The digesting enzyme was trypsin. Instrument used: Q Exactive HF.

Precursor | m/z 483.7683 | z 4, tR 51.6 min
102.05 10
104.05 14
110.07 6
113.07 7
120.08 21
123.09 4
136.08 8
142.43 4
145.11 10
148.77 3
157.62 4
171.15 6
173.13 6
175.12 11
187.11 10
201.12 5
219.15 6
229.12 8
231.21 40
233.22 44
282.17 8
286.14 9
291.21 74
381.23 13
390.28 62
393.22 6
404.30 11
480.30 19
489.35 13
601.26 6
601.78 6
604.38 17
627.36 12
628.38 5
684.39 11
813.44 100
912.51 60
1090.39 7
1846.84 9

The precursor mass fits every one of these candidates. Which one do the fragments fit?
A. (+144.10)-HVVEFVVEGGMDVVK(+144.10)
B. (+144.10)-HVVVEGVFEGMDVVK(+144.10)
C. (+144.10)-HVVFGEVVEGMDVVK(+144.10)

C ((+144.10)-HVVFGEVVEGMDVVK(+144.10)). Count the b and y ions that match: 7 for A, 7 for B and 11 for C.

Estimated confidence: 0.99
Identified fragments: 291.21 (y1+ +K(+144.10)), 390.28 (y2+ +V), 489.35 (y3+ +V), 604.38 (y4+ +D), 282.17 (b1+ +(+144.10)-H), 381.23 (b2+ +V), 480.30 (b3+ +V), 627.36 (b4+ +F), 684.39 (b5+ +G), 813.44 (b6+ +E), 912.51 (b7+ +V), 201.12 (int(EV-CO)), 229.12 (int(EV)), 286.14 (int(GEV)), 102.05 (immonium E), 104.05 (immonium M), 110.07 (immonium H), 120.08 (immonium F), 145.11 (whole tag)